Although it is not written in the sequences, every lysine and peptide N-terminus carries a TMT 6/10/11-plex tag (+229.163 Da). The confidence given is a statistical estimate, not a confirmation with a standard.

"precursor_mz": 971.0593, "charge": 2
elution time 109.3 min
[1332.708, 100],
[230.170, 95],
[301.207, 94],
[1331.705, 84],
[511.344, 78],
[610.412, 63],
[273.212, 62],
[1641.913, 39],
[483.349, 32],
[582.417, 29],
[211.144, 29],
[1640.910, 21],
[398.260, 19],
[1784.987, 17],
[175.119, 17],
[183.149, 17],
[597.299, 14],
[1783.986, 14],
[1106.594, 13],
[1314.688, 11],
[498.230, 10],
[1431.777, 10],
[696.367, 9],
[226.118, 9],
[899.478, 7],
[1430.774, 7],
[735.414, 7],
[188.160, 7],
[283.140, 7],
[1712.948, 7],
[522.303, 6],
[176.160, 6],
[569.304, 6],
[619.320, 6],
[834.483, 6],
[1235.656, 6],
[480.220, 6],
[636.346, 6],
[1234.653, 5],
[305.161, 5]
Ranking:
1) APLVPQGSQVVNSLFR, probability 99%
Modified residues: only the fixed ones | Calculated mass: 1940.1046 Da | Error: -0.3 ppm | Share of listed intensity explained: 92% | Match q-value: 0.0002 | Protein match: Inositol-3-phosphate synthase (Inos, O97477) | Protein positions: 472-487 | Organism: Drosophila melanogaster
Fragment matches: 175.119 (y1); 522.303 (y4); 636.346 (y5); 735.414 (y6); 834.483 (y7); 1106.594 (y10); 1234.653 (y11); 1331.705 (y12); 1430.774 (y13); 1640.910 (y15); 301.207 (b1); 398.260 (b2); 511.344 (b3); 610.412 (b4); 305.161 (y2-NH3); 619.320 (y5-NH3); 1314.688 (y12-NH3); 273.212 (a1); 483.349 (a3); 582.417 (a4); 183.149 (internal PL-CO); 211.144 (internal PL); 226.118 (internal PQ); 283.140 (internal PQG); 498.230 (internal PQGSQ); 597.299 (internal PQGSQV); 230.170 (whole tag); 1235.656 (y11 isotope); 1332.708 (y12 isotope); 1431.777 (y13 isotope); 1641.913 (y15 isotope)

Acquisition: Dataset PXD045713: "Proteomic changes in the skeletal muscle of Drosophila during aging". The sample was sourced from Drosophila melanogaster. The sample: run type: fraction series; strain: w1118; material: thorax (skeletal muscle), male; mixed conditions: age 1 week and 8 weeks; fraction: 9. Digestion of the proteins employed trypsin. Fragmentation by HCD; spectra measured on Orbitrap Fusion.